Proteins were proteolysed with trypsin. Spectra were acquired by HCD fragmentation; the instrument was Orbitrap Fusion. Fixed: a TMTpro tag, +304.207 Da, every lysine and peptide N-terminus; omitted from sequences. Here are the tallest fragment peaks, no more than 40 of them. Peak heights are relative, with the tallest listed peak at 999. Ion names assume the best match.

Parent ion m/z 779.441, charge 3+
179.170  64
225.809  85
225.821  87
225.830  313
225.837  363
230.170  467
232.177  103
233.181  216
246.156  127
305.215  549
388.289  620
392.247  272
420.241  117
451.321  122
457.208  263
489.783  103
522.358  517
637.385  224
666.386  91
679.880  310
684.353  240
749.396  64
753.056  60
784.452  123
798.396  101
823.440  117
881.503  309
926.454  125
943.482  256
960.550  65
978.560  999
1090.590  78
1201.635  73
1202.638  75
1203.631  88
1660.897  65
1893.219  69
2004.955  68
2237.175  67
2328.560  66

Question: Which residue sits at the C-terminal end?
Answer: Lysine, i.e. K.

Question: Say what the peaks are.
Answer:
mz,ion
451.321,y1 +K
522.358,y2 +A
637.385,y3 +D
784.452,y4 +F
881.503,y5 +P
978.560,y6 +P
489.783,y6^2
392.247,b1 +S
684.353,b3 +YE
798.396,b4 +N
926.454,b5 +Q
679.880,b6^2 +K
960.550,y6-18
457.208,PPFD internal
305.215,tag ion

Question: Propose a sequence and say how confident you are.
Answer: SYENQKPPFDAK, 99%

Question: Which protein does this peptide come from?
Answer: NADPH--cytochrome P450 reductase (Por, P00388), residues 268 to 279.

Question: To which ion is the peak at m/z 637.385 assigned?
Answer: You are looking at y3 at m/z 637.385, which corresponds to the last 3 residues (DAK), charge 1+.

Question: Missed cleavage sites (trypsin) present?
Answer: There are none.